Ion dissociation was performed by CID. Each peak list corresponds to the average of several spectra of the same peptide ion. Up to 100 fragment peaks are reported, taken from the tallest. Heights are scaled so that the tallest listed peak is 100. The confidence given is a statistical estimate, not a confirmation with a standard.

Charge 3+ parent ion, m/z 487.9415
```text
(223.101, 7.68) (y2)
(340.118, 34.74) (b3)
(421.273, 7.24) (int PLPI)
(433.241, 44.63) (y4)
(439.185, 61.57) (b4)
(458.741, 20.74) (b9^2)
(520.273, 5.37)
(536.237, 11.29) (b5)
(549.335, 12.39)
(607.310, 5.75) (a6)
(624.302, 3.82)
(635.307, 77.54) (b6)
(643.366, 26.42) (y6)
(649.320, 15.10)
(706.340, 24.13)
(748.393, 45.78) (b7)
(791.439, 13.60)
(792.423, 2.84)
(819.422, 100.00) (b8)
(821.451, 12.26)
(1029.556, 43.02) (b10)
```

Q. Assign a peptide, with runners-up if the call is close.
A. DSHVPVLAPLPIGF (firm)

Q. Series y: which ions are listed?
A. y2, y4 and y6.

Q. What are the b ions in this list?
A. b3, b4, b5, b6, b7, b8, b9 and b10.

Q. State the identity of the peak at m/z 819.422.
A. The annotation at m/z 819.422 is b8, which stands for the first 8 residues (DSHVPVLA), charge 1+.